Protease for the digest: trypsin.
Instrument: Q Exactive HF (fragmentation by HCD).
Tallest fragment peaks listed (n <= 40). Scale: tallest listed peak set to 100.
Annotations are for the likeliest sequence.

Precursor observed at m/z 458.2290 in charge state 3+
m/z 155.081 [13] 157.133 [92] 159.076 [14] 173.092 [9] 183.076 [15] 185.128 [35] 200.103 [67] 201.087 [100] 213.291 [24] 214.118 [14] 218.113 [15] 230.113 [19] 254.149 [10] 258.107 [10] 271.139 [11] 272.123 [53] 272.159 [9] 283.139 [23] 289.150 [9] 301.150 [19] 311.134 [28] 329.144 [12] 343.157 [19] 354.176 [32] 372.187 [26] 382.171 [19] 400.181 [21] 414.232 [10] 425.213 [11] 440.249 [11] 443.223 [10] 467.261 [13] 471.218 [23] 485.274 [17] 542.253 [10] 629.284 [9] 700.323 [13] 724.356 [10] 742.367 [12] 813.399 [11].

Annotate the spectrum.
{"218.113": "y2 +QA", "289.150": "y3 +A", "185.128": "b2 +AL", "272.159": "b3 +S", "414.232": "b5 +AA", "485.274": "b6 +A", "742.367": "b9 +AEG", "813.399": "b10 +A", "200.103": "y2-H2O", "201.087": "y2-NH3", "271.139": "y3-H2O", "272.123": "y3-NH3", "400.181": "y4-H2O", "471.218": "y5-H2O", "542.253": "y6-H2O", "254.149": "b3-H2O", "467.261": "b6-H2O", "724.356": "b9-H2O", "157.133": "a2", "159.076": "SA internal", "214.118": "AAA internal", "230.113": "SAA internal", "258.107": "AEG internal", "301.150": "SAAA internal", "311.134": "EAQ-H2O internal", "329.144": "EAQ internal", "343.157": "AAAE internal"}

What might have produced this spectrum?
ALSAAAAEGAAAEAQA
Confidence: 0.99